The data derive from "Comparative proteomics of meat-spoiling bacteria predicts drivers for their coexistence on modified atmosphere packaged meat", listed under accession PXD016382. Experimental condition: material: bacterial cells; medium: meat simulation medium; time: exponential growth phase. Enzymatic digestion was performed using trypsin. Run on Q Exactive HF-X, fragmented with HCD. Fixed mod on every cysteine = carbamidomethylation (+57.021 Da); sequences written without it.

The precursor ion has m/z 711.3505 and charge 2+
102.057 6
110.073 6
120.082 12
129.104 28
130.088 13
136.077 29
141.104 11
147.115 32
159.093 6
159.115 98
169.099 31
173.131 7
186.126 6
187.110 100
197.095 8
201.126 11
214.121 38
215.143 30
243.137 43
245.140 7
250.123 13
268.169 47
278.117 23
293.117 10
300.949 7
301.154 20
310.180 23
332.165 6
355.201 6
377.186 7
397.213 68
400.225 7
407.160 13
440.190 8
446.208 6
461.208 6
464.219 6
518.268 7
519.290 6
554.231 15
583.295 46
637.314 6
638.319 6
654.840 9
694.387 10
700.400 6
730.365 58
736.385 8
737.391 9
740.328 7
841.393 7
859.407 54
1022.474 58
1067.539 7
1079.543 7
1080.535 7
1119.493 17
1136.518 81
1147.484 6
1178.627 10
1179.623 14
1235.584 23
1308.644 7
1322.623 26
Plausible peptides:
1. VSVNYEFWSYK | 99%
Calculated mass: 1420.6663 Da; Intensity explained: 78%; Backbone bonds with an ion: 10 of 10; Protein match: Transcriptional regulator (RAK27_00985, A0AAW9JUS6); Position in protein: 130-140; Observed mass: 1420.686 Da
Labelled peaks:
- b2+, 187.110
- a2+, 159.115
- y8+, 1136.518
- y3+, 397.213
- y7+, 1022.474
- y5+, 730.365
- y6+, 859.407
- b3-H2O+, 268.169
- y4+, 583.295
- int. VN, 214.121
- y1+, 147.115
- b2-H2O+, 169.099
- imm. Y, 136.077
- y1-H2O+, 129.104
- y10+, 1322.623
- y2+, 310.180
- int. NY, 278.117
- y9+, 1235.584
- int. SVN, 301.154
- y8-NH3+, 1119.493
- int. NYEF, 554.231
- y1-NH3+, 130.088
- int. NYE, 407.160
- int. NY-CO, 250.123
- imm. F, 120.082
- int. YE, 293.117
- int. YEF, 440.190
- int. VNY, 377.186
- y6-H2O+, 841.393
- b4+, 400.225
- imm. E, 102.057
- int. VN-CO, 186.126
- int. SVNY, 464.219
- imm. W, 159.093